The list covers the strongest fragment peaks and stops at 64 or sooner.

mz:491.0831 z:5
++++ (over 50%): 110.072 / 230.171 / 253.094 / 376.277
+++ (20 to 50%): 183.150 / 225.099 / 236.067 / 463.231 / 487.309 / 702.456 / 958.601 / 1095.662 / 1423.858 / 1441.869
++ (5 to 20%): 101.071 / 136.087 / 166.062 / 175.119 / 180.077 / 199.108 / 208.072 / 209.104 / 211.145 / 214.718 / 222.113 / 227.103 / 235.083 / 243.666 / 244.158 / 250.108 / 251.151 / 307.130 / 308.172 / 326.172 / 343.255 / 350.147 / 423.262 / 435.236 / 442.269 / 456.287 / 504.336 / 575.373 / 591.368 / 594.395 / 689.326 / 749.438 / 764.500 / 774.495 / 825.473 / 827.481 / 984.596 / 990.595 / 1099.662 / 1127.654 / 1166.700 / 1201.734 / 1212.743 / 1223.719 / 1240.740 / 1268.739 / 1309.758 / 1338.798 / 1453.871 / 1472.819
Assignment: DHPLPEVAHVK[TMT6plex]HLSASQK[TMT6plex]
P(correct): 90%
Other candidates: n/a
Modified residues: a TMT 6/10/11-plex tag on K11 and a TMT 6/10/11-plex tag on K18
Molecular formula: C104[13C]8H181N29[15N]2O30
Monoisotopic mass: 2450.3800 Da
Mass error: -0.3 ppm
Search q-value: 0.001
Protein: Cytochrome c oxidase subunit 4 isoform 1, mitochondrial (COX4I1, P13073)
Species: Homo sapiens
Observed mass: 2450.379 Da
Identified fragments:
y_1: 376.277
y_2: 504.336
y_3: 591.368
y_5: 749.438
b_2: 253.094
b_3: 350.147
b_4: 463.231
b_6: 689.326
y_2-NH3: 487.309
y_2-NH3++: 244.158
b_2-H2O: 235.083
a_2: 225.099
a_4: 435.236
VAH internal: 308.172
PEV internal: 326.172
HVK[TMT6plex] internal: 594.395
Q immonium: 101.071
H immonium: 110.072
tag ion: 230.171

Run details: Species: Homo sapiens. The sample: strain: iPSC line with NKX2-1 GFP and SFTPC tdTomato reporters; material: iPSC-derived alveolar epithelial type 2 cells; genotype: doxycycline-inducible KRAS G12D in AAVS1; extract: whole proteome; tmt mix: doxycycline vs vehicle. enzyme=trypsin. Measured on Q Exactive HF-X. Charge deconvolution was applied to those fragments whose charge was readable.